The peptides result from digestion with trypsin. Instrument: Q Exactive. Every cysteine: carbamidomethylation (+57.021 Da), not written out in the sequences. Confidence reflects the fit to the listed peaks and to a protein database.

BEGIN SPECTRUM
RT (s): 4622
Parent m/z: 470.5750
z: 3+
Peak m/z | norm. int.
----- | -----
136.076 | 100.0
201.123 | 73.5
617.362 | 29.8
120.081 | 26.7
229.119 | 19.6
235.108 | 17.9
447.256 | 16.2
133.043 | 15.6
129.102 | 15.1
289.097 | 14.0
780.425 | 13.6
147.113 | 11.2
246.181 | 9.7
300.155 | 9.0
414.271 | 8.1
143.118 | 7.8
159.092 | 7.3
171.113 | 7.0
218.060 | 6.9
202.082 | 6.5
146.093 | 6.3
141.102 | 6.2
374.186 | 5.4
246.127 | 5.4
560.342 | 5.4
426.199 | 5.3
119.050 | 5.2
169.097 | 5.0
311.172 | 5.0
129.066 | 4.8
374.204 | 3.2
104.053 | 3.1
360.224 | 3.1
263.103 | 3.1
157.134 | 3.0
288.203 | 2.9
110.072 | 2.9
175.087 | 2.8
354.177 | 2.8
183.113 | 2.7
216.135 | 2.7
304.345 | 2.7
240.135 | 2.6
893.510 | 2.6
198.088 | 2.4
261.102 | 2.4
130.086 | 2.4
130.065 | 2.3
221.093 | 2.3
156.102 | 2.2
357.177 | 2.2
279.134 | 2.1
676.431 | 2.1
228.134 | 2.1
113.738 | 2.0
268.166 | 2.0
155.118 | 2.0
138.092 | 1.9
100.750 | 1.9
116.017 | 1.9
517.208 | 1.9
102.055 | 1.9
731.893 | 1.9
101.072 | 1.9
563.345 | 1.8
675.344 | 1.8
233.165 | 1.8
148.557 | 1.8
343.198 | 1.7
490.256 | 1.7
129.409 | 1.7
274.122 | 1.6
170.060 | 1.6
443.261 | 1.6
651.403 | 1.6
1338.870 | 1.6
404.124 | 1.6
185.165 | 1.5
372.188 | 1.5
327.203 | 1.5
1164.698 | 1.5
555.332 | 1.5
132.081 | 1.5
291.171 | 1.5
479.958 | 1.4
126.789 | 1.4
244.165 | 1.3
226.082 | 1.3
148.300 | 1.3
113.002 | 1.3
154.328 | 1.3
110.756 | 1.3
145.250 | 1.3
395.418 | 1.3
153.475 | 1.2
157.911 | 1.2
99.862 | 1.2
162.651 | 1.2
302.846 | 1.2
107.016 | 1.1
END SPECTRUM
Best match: DLAGCIYGLSNVK (0.99)
Intensity explained: 65%
Backbone bonds with an ion: 11 of 12
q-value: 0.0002
Fragment matches: 147.113 y1, 246.181 y2, 360.224 y3, 447.256 y4, 560.342 y5, 617.362 y6, 780.425 y7, 893.510 y8, 229.119 b2, 300.155 b3, 357.177 b4, 517.208 b5, 129.102 y1-18, 130.086 y1-17, 343.198 y3-17, 201.123 a2, 101.072 internal-AG-28, 129.066 internal-AG, 143.118 internal-GL-28, 171.113 internal-GL, 202.082 internal-SN, 218.060 internal-GC, 221.093 internal-YG, 246.127 internal-CI-28, 274.122 internal-CI, 289.097 internal-AGC, 372.188 internal-GLSN, 133.043 imm C(cam), 136.076 imm Y